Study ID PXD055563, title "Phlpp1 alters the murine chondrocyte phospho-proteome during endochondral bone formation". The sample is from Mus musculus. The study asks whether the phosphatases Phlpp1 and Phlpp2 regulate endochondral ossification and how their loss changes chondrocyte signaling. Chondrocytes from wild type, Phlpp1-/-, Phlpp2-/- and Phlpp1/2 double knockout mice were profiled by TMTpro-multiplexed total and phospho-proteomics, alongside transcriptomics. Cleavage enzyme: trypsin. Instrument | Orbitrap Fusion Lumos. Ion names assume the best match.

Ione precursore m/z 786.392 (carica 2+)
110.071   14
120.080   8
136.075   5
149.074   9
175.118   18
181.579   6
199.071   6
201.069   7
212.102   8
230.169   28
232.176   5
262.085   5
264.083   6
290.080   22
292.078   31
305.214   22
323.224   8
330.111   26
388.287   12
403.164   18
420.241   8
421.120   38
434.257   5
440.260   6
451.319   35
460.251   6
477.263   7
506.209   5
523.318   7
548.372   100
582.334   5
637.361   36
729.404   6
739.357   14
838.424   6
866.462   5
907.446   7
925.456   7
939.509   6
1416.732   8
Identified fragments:
| m/z | ion |
|---|---|
| 451.32 | y_1 |
| 548.37 | y_2 |
| 939.51 | y_5 |
| 292.08 | b_2 |
| 421.12 | b_3 |
| 264.08 | a_2 |
| 403.16 | internal-C[Carbamidomethyl]EI |
| 120.08 | immonium F |
| 305.21 | cleaved tag |
Assignment: MC[Carbamidomethyl]EIVFEDPK[TMTpro]
Conf.: 99%
Modifications: carbamidomethylation on C2 and a TMTpro tag on K10
Formula: C63[13C]7H111N13[15N]2O21S2
Explained intensity: 45%
Bonds covered: 5 of 9
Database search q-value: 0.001
Precursor neutral mass: 1570.769 Da